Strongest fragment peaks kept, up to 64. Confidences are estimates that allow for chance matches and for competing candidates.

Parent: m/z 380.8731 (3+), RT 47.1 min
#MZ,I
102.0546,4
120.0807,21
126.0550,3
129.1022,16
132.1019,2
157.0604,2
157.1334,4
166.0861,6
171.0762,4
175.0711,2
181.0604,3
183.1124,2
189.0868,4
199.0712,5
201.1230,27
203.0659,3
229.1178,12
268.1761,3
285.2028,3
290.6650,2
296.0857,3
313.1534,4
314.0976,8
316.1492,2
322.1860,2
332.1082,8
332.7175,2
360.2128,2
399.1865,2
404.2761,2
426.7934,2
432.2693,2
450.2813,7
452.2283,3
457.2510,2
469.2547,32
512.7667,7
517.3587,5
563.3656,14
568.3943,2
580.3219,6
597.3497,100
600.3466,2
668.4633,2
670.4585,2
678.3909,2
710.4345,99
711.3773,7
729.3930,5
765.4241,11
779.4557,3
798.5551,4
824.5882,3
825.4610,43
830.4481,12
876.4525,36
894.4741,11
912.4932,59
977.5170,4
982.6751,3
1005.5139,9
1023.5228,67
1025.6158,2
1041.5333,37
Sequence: VESDIKRFF
Confidence in the match: firm, 99%
Lower-ranked matches: -
Modifications: none; Molecular formula: C53H81N13O15; Calculated mass: 1139.5975 Da; Share of listed intensity explained: 73%; Protein match: Son of sevenless homolog 1 (SOS1, Q07889); Protein positions: 983-991; Residues the ladder does not order: none
Peaks accounted for: y1 (166.0861); y2 (313.1534); y3 (469.2547); y4 (597.3497); y5 (710.4345); y6 (825.4610); y7 (912.4932); y8 (1041.5333); b2 (229.1178); b3 (316.1492); y3-NH3 (452.2283); y4-NH3 (580.3219); y4-NH3++ (290.6650); y7-H2O (894.4741); y8-H2O (1023.5228); a2 (201.1230); int. SD-CO (175.0711); int. SD (203.0659); int. KR (285.2028); int. ESD-H2O (314.0976); int. ESD (332.1082); int. KRF (432.2693); immonium E (102.0546); immonium F (120.0807)

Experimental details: Sample organism: Homo sapiens. The study asks whether proteasome-catalyzed peptide cis-splicing generates HLA class I-bound HIV-1 epitopes on infected cells. HLA-I peptides were immunoprecipitated from HIV-1-infected and uninfected human cell lines (C8166 T cells and CD4.221 single HLA allele transfectants) and sequenced de novo by LC-MS/MS to find spliced viral peptides. Cells lysed, HLA-I complexes immunoprecipitated with W6/32, peptides acid-eluted, RP-HPLC fractionated (odd/even pools without beta2-microglobulin), label-free LC-MS/MS on Orbitrap Fusion Lumos with de novo sequencing. Sample details: strain: C8166; material: T cell line cells; treatment: uninfected; extract: HLA class I-bound peptides (W6/32 immunoprecipitation). Digestion: none; peptides measured without protease treatment. Mass spectrometer used: Orbitrap Fusion Lumos.